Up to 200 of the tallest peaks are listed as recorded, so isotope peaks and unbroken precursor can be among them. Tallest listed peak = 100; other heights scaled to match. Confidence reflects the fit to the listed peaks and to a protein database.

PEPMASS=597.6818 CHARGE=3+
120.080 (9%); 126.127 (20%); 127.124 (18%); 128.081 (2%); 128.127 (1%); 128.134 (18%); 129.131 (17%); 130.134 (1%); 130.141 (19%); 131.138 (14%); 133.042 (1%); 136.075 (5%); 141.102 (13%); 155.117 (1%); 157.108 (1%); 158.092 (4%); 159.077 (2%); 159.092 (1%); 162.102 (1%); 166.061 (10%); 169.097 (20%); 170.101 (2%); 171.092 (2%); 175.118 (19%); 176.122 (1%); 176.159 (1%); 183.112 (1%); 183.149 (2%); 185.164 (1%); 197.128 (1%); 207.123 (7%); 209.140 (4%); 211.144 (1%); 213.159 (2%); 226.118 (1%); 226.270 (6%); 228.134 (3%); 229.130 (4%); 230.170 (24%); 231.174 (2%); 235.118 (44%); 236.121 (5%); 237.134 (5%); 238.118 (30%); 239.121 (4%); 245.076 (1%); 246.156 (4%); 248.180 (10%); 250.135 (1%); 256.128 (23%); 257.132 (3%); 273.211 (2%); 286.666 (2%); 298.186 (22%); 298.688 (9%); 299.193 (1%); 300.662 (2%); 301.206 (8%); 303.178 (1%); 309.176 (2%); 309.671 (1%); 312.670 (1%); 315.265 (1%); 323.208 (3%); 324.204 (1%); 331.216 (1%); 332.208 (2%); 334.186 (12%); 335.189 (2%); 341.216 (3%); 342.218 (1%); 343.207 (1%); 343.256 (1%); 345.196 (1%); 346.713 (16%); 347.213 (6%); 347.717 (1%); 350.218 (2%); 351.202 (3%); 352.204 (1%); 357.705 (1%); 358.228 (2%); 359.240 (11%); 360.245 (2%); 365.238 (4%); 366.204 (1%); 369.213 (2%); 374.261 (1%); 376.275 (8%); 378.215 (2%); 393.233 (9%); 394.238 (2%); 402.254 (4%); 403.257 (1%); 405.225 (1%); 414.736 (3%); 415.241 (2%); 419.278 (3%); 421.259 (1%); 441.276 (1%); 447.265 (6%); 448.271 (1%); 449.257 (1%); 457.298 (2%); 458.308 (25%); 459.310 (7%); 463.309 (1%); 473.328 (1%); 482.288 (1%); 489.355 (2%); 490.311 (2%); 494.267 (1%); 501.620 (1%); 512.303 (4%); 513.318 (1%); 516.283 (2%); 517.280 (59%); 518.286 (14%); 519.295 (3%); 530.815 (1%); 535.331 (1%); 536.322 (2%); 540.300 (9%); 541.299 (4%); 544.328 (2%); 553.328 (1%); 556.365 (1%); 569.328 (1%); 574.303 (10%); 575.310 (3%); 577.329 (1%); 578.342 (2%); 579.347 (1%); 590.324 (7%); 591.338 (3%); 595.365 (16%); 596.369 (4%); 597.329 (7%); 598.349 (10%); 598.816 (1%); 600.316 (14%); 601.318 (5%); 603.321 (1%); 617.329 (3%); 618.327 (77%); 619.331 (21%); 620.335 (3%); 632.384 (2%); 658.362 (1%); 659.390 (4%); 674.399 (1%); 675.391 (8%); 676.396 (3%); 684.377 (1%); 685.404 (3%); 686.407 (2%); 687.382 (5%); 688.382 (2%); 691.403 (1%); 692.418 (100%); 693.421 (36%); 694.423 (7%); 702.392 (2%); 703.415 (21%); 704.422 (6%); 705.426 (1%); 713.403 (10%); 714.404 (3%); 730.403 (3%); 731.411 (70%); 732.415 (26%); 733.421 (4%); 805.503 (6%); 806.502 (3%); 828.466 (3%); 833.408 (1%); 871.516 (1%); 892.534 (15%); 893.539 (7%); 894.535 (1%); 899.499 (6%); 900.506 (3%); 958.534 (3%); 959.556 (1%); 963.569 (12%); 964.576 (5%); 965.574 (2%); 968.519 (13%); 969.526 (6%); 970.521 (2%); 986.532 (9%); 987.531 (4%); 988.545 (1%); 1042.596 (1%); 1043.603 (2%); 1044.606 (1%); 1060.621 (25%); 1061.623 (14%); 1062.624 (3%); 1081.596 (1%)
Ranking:
* [+229.1629]-ATDTLPASIPHVIAR - 99%
Formula: C77[13C]4H136N21[15N]O23
Calculated monoisotopic mass: 1790.0253 Da
Mass error: -1.0 ppm
Matched intensity: 82%
Protein: Actin-related protein 8 (ACTR8, Q9H981)
Position in protein: 63-77
Precursor neutral mass: 1790.024 Da
Order not shown by the fragments: none
Annotated peaks:
126.13  reporter ion
127.12  reporter ion
128.13  reporter ion
128.13  reporter ion
129.13  reporter ion
130.13  reporter ion
130.14  reporter ion
131.14  reporter ion
141.10  int PA-CO
157.11  y1-H2O
158.09  y1-NH3
159.08  int AS
169.10  int PA
170.10  int PA isotope
175.12  y1
176.12  y1 isotope
183.15  int LP-CO
185.16  int VI-CO
207.12  int PH-CO
209.14  int HV-CO
211.14  int LP
213.16  int VI
229.13  y2-NH3
230.17  cleaved tag
231.17  cleaved tag isotope
235.12  int PH
236.12  int PH isotope
237.13  int HV
238.12  int PAS-H2O
239.12  int PAS-H2O isotope
246.16  y2
256.13  int PAS
257.13  int PAS isotope
273.21  a1
298.19  y5^2
298.69  y5^2 isotope
301.21  b1
334.19  int PHV
335.19  int PHV isotope
346.71  y6^2
347.21  y6^2 isotope
347.72  y6^2 2nd isotope
350.22  int HVI
359.24  y3
360.25  y3 isotope
369.21  int LPAS
374.26  a2
402.25  b2
403.26  b2 isotope
441.28  y4-NH3
458.31  y4
459.31  y4 isotope
482.29  y9^2
517.28  b3
518.29  b3 isotope
530.82  y10^2
578.34  y5-NH3
579.35  y5-NH3 isotope
595.37  y5
596.37  y5 isotope
600.32  b4-H2O
601.32  b4-H2O isotope
603.32  int PASIPH
618.33  b4
619.33  b4 isotope
620.34  b4 2nd isotope
658.36  b11-H2O^2
675.39  y6-NH3
676.40  y6-NH3 isotope
692.42  y6
693.42  y6 isotope
694.42  y6 2nd isotope
703.42  a5
704.42  a5 isotope
705.43  a5 2nd isotope
713.40  b5-H2O
714.40  b5-H2O isotope
731.41  b5
732.42  b5 isotope
733.42  b5 2nd isotope
805.50  y7
806.50  y7 isotope
828.47  b6
892.53  y8
893.54  y8 isotope
894.54  y8 2nd isotope
899.50  b7
900.51  b7 isotope
958.53  a8
963.57  y9
964.58  y9 isotope
965.57  y9 2nd isotope
968.52  b8-H2O
969.53  b8-H2O isotope
970.52  b8-H2O 2nd isotope
986.53  b8
987.53  b8 isotope
1043.60  y10-NH3
1044.61  y10-NH3 isotope
1060.62  y10
1061.62  y10 isotope
1062.62  y10 2nd isotope
1081.60  b9-H2O

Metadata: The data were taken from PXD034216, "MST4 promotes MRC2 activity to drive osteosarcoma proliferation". This one is from Homo sapiens. The sample: strain: SaOS-2; material: osteosarcoma cells; tmt mix: MST4 overexpression and empty vector control, three replicates each. The enzyme used for digestion was trypsin. Instrument: Orbitrap Fusion (fragmentation by HCD).